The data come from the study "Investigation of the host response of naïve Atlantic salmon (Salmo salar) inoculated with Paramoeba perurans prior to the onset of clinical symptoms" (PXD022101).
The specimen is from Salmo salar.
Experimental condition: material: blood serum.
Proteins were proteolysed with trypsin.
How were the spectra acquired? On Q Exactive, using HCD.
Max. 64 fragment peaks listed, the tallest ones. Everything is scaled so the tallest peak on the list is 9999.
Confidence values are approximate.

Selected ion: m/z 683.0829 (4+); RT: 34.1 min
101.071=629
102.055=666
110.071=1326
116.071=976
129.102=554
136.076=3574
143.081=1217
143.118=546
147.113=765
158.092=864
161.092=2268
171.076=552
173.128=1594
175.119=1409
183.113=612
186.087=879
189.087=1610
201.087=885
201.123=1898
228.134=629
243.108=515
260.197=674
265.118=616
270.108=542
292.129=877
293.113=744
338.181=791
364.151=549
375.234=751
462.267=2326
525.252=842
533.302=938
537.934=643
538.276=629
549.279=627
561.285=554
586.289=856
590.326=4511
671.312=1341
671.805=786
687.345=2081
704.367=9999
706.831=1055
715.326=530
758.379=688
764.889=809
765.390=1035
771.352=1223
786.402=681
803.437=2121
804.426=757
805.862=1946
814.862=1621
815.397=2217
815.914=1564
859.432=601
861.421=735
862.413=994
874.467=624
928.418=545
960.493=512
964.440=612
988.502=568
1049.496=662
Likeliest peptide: SLHKYEYQYEAESLNAVNGASSLR
Reliability: confident, 99%
Other possibilities: n/a
Theoretical neutral mass: 2728.3093 Da
Matched intensity: 70%
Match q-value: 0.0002
From protein: Apolipoprotein B-100 isoform X1 (apobb.1, A0A1S3M8X5)
Position in protein: 39-62
Neutral mass: 2728.302 Da
Marked peaks: 101.071 -> immonium Q, 102.055 -> immonium E, 110.071 -> immonium H, 136.076 -> immonium Y, 158.092 -> y1-NH3, 173.128 -> a2, 175.119 -> y1, 183.113 -> b2-H2O, 186.087 -> internal NA, 201.087 -> internal EA, 201.123 -> b2, 228.134 -> internal LN, 243.108 -> internal NGA, 265.118 -> internal YE-CO, 292.129 -> internal YQ, 293.113 -> internal YE, 338.181 -> b3, 364.151 -> internal YEA, 375.234 -> y3, 462.267 -> y4, 525.252 -> b8²⁺, 533.302 -> y5, 590.326 -> y6, 671.312 -> b10²⁺, 687.345 -> y7-NH3, 704.367 -> y7, 706.831 -> b11²⁺, 758.379 -> b6, 771.352 -> b12²⁺, 786.402 -> y8-NH3, 803.437 -> y8, 805.862 -> b13-H2O²⁺, 814.862 -> b13²⁺, 862.413 -> b14-H2O²⁺, 874.467 -> y9, 928.418 -> b15²⁺, 988.502 -> y10, 1049.496 -> b8